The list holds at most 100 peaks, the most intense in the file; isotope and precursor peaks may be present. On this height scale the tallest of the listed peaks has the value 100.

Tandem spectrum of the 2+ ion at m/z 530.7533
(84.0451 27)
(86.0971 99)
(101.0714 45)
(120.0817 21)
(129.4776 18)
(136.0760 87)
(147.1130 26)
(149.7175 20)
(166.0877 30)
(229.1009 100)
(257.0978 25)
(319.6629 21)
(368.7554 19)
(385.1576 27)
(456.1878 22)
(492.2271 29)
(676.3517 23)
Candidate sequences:
* C[Pyro-carbamidomethyl]IQALTDEK, 65%
* something unlisted, 35%
Precursor neutral mass: 1059.492 Da
Peak annotations:
immonium E-H2O	84.0451
immonium L/I	86.0971
immonium Q	101.0714
y1	147.1130
a2	229.1009
b2	257.0978
b3	385.1576
b4	456.1878
y4	492.2271
y6	676.3517

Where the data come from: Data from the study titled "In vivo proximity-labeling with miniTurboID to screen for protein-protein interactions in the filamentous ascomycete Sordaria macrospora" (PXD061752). Taxon: Sordaria macrospora. Conditions of this sample: material: mycelium, biotin affinity-enriched proteins; medium: Biomalt maize medium. The proteins were cleaved with trypsin. Data acquired on Q Exactive HF. The software merged each recognised isotope cluster into one peak at charge 1.